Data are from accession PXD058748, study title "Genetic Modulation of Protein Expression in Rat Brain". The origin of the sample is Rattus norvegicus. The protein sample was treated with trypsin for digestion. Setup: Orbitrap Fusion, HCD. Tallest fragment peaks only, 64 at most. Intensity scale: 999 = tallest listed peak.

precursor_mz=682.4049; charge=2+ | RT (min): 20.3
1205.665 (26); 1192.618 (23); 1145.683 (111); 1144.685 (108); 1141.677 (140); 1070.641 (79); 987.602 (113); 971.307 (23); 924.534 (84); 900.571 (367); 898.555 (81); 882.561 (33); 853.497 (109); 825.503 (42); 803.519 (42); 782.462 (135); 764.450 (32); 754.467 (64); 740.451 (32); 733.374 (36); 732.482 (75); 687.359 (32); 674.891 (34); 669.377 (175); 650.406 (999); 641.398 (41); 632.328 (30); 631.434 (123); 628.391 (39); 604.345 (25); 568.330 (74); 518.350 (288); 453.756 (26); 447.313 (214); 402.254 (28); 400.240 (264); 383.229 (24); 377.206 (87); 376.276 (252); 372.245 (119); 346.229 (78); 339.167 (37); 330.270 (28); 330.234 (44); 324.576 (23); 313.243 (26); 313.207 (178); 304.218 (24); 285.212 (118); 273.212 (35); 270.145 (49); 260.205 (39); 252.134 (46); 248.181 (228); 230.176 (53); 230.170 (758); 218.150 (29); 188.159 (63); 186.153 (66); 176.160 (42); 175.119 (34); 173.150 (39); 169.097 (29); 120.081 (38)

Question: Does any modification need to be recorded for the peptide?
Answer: Affirmative: a TMT 6/10/11-plex tag on the N-terminus, oxidation on M1 and a TMT 6/10/11-plex tag on K9.

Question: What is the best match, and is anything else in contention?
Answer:
* [TMT6plex]-M[Oxidation]SPATIAAK[TMT6plex] (99%)

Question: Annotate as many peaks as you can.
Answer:
| m/z | ion |
|---|---|
| 230.170 | intact tag |
| 252.134 | internal PAT-H2O |
| 270.145 | internal PAT |
| 376.276 | y1+ |
| 377.206 | b1+ |
| 383.229 | internal PATI |
| 400.240 | b2-CH4SO+ |
| 447.313 | y2+ |
| 518.350 | y3+ |
| 568.330 | b4-CH4SO+ |
| 631.434 | y4+ |
| 632.328 | b4+ |
| 650.406 | prec-CH4SO++ |
| 669.377 | b5-CH4SO+ |
| 732.482 | y5+ |
| 733.374 | b5+ |
| 782.462 | b6-CH4SO+ |
| 803.519 | y6+ |
| 853.497 | b7-CH4SO+ |
| 882.561 | y7-H2O+ |
| 900.571 | y7+ |
| 924.534 | b8-CH4SO+ |
| 987.602 | y8+ |

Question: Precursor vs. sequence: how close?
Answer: Error in ppm: +0.4 (calculated m/z 682.4046).

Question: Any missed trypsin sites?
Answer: Zero missed sites.